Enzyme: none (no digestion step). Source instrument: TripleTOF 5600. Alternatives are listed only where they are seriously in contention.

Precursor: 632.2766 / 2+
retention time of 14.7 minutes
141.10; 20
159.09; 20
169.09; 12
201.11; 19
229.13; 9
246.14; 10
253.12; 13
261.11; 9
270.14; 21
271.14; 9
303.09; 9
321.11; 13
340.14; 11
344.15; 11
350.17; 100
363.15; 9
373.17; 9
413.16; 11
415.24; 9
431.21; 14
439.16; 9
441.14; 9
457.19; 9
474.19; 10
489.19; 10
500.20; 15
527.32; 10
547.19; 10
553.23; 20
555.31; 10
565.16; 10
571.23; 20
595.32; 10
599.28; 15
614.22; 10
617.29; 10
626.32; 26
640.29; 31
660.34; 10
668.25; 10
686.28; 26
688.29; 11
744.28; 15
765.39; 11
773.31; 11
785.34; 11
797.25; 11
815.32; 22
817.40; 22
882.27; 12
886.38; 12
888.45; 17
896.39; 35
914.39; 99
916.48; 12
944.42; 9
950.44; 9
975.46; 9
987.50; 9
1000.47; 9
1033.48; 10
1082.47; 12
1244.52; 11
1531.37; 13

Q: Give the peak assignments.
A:
253.12,y2
350.17,y3
950.44,y9
500.20,b5
571.23,b6
686.28,b7
815.32,b8
914.39,b9
1082.47,b11
553.23,b6-H2O
668.25,b7-H2O
896.39,b9-H2O
886.38,a9
344.15,int. DEV

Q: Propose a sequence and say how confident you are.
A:
1. PESGEADEVPAY | 99%

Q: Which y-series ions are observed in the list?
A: y2, y3 and y9.

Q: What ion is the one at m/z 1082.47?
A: The identity of the m/z 1082.47 peak is b11: the first 11 residues (PESGEADEVPA), charge 1+.